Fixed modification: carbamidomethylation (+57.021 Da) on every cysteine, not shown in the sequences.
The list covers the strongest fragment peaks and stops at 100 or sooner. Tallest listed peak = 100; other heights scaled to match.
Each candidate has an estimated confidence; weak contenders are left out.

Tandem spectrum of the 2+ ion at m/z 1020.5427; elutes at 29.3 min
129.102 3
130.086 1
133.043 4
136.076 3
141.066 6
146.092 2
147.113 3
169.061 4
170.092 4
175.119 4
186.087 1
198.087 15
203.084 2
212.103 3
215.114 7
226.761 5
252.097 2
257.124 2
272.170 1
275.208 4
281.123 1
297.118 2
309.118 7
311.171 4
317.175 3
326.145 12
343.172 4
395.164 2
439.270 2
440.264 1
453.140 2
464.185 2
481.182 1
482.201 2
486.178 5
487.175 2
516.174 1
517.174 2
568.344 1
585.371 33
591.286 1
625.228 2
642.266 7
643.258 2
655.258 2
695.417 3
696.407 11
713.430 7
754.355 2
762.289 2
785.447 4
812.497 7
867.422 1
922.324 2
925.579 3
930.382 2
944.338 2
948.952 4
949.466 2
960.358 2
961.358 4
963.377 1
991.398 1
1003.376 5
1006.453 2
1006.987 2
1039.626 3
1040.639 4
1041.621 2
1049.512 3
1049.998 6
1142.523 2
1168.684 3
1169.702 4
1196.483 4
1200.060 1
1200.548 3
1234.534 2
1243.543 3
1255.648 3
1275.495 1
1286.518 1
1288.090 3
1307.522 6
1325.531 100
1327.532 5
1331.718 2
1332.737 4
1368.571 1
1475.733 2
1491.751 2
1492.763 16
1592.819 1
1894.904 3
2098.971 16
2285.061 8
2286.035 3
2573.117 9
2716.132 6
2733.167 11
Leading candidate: no reliable match

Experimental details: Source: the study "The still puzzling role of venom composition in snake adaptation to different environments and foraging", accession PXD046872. Sample details: material: venom (pooled per species); extract: in-solution tryptic digest (FASP); setting: wild-caught, Amazon rainforest. The peptides result from digestion with trypsin. MS used: Orbitrap Exploris 480.